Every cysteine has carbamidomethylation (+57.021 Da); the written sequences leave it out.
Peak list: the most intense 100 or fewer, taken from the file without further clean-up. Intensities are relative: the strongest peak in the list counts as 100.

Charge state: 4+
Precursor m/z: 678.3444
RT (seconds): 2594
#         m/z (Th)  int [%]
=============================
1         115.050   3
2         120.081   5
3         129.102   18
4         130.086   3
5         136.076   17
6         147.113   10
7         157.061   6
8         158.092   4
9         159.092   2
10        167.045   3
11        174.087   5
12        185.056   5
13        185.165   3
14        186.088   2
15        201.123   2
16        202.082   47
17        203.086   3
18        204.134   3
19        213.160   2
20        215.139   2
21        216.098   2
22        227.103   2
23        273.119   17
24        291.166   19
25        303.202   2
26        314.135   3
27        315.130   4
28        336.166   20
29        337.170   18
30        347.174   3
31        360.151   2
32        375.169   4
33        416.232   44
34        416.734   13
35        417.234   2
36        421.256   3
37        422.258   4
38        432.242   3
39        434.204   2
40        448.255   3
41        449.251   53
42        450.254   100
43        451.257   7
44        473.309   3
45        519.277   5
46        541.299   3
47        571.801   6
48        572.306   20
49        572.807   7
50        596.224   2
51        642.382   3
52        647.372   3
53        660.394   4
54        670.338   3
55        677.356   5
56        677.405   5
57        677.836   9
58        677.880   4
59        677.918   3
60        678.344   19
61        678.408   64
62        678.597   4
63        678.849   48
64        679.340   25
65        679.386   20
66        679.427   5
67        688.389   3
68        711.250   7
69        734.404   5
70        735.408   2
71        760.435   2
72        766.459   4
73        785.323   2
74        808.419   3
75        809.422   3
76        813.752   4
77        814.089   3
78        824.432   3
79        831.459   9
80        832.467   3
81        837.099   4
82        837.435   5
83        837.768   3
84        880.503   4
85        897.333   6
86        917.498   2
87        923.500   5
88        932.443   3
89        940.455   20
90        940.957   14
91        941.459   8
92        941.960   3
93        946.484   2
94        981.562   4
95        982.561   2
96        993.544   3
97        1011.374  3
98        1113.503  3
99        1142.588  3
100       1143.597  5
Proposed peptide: SNASDALDKIRYESLTDPSKLDSGK 0.99
Modified residues: none | Error: +1.0 ppm | Share of listed intensity explained: 38% | Bond coverage: 11 of 24 | Observed mass: 2709.348 Da
Explained peaks:
- 202.08: b2
- 416.23: y8++
- 940.46: b17++
- 291.17: y3
- 678.34: parent++++
- 129.10: y1-H2O
- 136.08: immonium Y
- 273.12: b3
- 940.96: b17++ 13C
- 416.73: y8++ 13C
- 147.11: y1
- 831.46: y8
- 941.46: b17++ 13C2
- 571.80: y11-H2O++
- 185.06: b2-NH3
- 174.09: a2
- 1143.60: y11-NH3
- 519.28: y5
- 734.40: y7
- 837.44: y23+++ 13C
- 678.60: parent++++ 13C
- 158.09: internal NA-CO
- 837.10: y23+++
- 837.77: y23+++ 13C2
- 941.96: b17++ 13C3
- 832.47: y8 13C
- 203.09: b2 13C
- 130.09: y1-NH3
- 314.14: internal TDP
- 204.13: y2
- 541.30: internal PSKLD
- 647.37: y6
- 186.09: internal NA
- 946.48: y9
- 417.23: y8++ 13C2
- 201.12: internal SL
- 215.14: internal LT
- 360.15: b4
- 735.41: y7 13C

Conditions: Sampled organism(s): Homo sapiens. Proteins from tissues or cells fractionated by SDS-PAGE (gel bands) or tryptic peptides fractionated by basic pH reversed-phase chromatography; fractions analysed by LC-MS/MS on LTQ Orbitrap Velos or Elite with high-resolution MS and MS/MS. The sample: clinical group: histologically normal; time: adult; material: B cells; extract: basic reversed-phase peptide fractionation; method: basic reversed-phase fractionation, LTQ Orbitrap Velos; fraction: 26. The data were collected using HCD fragmentation.